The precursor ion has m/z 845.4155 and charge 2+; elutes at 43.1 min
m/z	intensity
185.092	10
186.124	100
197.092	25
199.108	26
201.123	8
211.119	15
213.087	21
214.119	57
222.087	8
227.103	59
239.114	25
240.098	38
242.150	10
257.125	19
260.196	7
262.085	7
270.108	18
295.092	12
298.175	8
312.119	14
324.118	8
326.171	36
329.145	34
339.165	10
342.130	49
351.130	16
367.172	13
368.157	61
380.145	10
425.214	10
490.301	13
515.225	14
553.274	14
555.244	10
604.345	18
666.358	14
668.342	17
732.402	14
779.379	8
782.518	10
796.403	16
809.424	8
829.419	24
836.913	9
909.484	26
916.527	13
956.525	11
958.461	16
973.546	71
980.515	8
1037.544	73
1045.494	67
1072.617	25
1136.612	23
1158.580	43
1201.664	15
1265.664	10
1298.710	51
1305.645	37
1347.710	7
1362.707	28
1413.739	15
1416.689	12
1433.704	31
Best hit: QQQFLSEYLQSYR
How sure: 99%
Elemental formula: C76H112N20O24 | Precursor error: +0.4 ppm | Cleavages seen: 9 of 12 | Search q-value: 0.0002 | Organism: Chlorobaculum tepidum
Peak labels: b2-H2O = 239.11; b2-NH3 = 240.10; b2 = 257.13; b3-H2O = 367.17; b3-NH3 = 368.16; SEY internal = 380.15; y3 = 425.21; b4-NH3 = 515.23; y4 = 553.27; y5 = 666.36; y6 = 829.42; y7 = 958.46; y8 = 1045.49; y9 = 1158.58; y10 = 1305.65; y11-NH3 = 1416.69; y11 = 1433.70
Probable second peptide in the scan: NVDPEVGALQNM[Oxidation]FLK (2+, m/z 845.93): b2 = 214.12; y2 = 260.20; b3 = 329.15; b5 = 555.24; y5 = 668.34; y6 = 796.40; y7 = 909.48; y9 = 1037.54; y10 = 1136.61; y11 = 1265.66; y12 = 1362.71

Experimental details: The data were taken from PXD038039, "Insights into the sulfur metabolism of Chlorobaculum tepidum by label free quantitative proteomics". Source species: Chlorobaculum tepidum TLS. Sample details: material: extracellular sulfur globules; time: 20 hours post incubation. Proteolysis was carried out with trypsin. Fragmentation | HCD.